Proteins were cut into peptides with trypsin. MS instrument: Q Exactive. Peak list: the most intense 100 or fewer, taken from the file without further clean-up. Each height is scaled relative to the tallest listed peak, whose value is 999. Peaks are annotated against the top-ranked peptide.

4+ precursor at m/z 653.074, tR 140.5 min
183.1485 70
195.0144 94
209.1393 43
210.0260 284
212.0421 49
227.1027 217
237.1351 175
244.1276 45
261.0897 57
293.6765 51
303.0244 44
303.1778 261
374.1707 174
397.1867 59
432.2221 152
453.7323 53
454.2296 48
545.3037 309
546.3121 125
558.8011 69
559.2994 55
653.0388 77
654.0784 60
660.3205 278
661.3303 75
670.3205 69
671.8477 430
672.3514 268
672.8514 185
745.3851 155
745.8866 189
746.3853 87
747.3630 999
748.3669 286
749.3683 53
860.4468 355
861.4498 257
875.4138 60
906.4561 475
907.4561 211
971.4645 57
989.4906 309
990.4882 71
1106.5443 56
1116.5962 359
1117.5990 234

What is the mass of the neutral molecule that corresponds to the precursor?
In daltons, 2608.267, from (m/z − 1.00728) × 4.

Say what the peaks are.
[(303.1778, "y3"), (432.2221, "y4"), (545.3037, "y5"), (747.3630, "y7"), (860.4468, "y8"), (989.4906, "y9"), (237.1351, "b2"), (397.1867, "b7++"), (906.4561, "b8"), (453.7323, "b8++"), (1116.5962, "b10"), (558.8011, "b10++"), (671.8477, "b12++"), (745.3851, "b13++"), (209.1393, "a2"), (227.1027, "internal-PE"), (261.0897, "internal-ME"), (374.1707, "internal-PEF"), (454.2296, "b8++ iso1"), (546.3121, "y5 iso1"), (559.2994, "b10++ iso1"), (672.3514, "b12++ iso1"), (672.8514, "b12++ iso2"), (745.8866, "b13++ iso1"), (746.3853, "b13++ iso2"), (748.3669, "y7 iso1"), (749.3683, "y7 iso2"), (861.4498, "y8 iso1"), (907.4561, "b8 iso1"), (990.4882, "y9 iso1"), (1117.5990, "b10 iso1")]

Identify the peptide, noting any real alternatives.
VHFSQHGIPLPEFMEISDIEGAR (0.99)

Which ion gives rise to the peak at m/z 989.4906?
m/z 989.4906 is y9: the last 9 residues (EISDIEGAR), charge 1+.

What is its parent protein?
phosphoribosylaminoimidazole carboxylase (At2g37690, O80937), residues 195 to 217; the same sequence is also encoded elsewhere (other genes: 4).

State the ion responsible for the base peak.
You are looking at y7 at m/z 747.3630, which corresponds to the last 7 residues (SDIEGAR), charge 1+.